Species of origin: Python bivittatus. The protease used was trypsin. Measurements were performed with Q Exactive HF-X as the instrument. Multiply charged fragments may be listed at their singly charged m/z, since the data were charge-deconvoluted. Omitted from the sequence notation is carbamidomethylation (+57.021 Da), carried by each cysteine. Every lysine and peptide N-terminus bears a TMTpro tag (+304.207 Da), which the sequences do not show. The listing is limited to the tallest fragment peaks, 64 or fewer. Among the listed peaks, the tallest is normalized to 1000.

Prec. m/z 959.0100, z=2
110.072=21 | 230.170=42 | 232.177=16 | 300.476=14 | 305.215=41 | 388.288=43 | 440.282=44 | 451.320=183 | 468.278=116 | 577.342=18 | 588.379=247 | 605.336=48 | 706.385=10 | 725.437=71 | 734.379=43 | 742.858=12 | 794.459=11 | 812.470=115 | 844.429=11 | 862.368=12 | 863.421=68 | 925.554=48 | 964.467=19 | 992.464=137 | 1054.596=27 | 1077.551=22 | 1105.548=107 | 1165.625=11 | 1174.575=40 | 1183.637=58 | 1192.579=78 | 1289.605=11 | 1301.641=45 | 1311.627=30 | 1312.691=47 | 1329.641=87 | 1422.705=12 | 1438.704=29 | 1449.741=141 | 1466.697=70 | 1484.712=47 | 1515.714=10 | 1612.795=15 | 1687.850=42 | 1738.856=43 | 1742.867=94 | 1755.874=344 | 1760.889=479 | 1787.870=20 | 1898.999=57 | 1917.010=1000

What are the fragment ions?
- H immonium, 110.07
- intact tag, 305.22
- a1, 440.28
- y1, 451.32
- b1, 468.28
- a2, 577.34
- y2, 588.38
- b2, 605.34
- a3, 706.39
- y3, 725.44
- b3, 734.38
- y4-H2O, 794.46
- y4, 812.47
- b4, 863.42
- y5, 925.55
- a5, 964.47
- b5, 992.46
- y6, 1054.60
- a6, 1077.55
- b6, 1105.55
- y7-H2O, 1165.63
- b7-H2O, 1174.58
- y7, 1183.64
- b7, 1192.58
- a8, 1301.64
- b8-H2O, 1311.63
- y8, 1312.69
- b8, 1329.64
- a9, 1438.70
- y9, 1449.74
- b9, 1466.70
- parent, 1917.01

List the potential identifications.
  YHEEEISHHK (prob. 99%)

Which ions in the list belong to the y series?
y1, y2, y3, y4, y5, y6, y7, y8 and y9.

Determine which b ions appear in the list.
b1, b2, b3, b4, b5, b6, b7, b8 and b9.

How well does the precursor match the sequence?
The expected m/z is 959.0092, making the error +0.9 ppm.

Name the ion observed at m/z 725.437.
At m/z 725.437: y3, corresponding to the last 3 residues (HHK), charge 1+.